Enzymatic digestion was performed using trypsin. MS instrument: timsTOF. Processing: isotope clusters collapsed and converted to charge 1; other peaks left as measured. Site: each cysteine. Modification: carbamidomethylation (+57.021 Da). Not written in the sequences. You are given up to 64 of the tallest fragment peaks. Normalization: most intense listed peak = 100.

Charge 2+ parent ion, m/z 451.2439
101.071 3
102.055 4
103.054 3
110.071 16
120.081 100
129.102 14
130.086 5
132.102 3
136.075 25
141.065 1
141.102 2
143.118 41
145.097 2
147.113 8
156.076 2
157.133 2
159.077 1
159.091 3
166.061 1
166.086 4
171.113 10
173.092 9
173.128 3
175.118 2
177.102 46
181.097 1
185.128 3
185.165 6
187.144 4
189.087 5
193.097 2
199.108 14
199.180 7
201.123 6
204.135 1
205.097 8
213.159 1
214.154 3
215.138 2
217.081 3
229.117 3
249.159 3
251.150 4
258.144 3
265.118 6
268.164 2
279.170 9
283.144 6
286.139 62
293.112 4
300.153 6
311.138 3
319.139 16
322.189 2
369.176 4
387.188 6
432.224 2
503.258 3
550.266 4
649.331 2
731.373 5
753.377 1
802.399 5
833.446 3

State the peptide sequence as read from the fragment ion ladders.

The neutral mass calculated from the precursor m/z 451.2439 and charge 2+ is 900.473 Da.

y ions in order from the C-terminus, measured from water plus a proton (19.018):
y2 319.139: +300.121 = a gap that may be H + Y, or N + W (this step gives no order)
y3 432.224: +113.085 = L/I
y4 503.258: +71.034 = A
y6 731.373: +228.115 = a gap that may be D + L/I, or E + V (this step gives no order)
y7 802.399: +71.026 = A
Remaining mass between the last y ion and MH+: 99.08 = V

b series, read from the N-terminus, beginning at a proton (1.007):
b2 171.113: +170.106 = a gap that may be A + V, or G + L/I (this step gives no order)
b3 286.139: +115.026 = D

The complement of y 503.258 lies 113.09 from b 286.139: L/I

Together the steps give VADLAL<300.121>, with each open stretch written as its mass. L stands for leucine or isoleucine, which have the same mass.

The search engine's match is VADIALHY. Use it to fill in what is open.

300.121: HY, 300.122 by calculation
The whole peptide comes to 900.471 Da, against 900.473 measured.

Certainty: 98%
Ion assignments: 319.139 (y2 +HY), 432.224 (y3 +L), 503.258 (y4 +A), 731.373 (y6 +DI), 802.399 (y7 +A), 171.113 (b2 +VA), 286.139 (b3 +D), 143.118 (a2), 258.144 (a3), 300.153 (ADI internal), 322.189 (ALH internal), 110.071 (imm. H), 136.075 (imm. Y)